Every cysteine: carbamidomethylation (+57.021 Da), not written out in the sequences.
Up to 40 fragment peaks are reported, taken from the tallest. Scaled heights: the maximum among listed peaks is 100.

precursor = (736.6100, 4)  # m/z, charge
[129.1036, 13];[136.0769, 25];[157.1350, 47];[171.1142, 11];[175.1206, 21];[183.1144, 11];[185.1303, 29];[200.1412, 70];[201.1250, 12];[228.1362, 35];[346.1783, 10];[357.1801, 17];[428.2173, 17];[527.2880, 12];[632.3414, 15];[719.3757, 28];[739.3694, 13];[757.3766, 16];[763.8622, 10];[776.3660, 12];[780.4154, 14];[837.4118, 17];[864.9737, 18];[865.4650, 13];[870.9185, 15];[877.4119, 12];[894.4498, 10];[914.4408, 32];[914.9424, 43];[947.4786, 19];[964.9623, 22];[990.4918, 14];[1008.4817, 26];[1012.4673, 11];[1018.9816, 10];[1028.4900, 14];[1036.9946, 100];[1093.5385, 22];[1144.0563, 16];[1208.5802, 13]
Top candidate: NLEAVETLGSTSTICSDKTGTLTQNRM[Oxidation]
Estimated probability: 60%
Peak assignments:
y16++ 914.9424
b2 228.1362
b3 357.1801
b4 428.2173
b5 527.2880
b7 757.3766
y19-H2O++ 1028.4900
b7-H2O 739.3694
a2 200.1412

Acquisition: Biological source: Homo sapiens. Peptides were fragmented with HCD.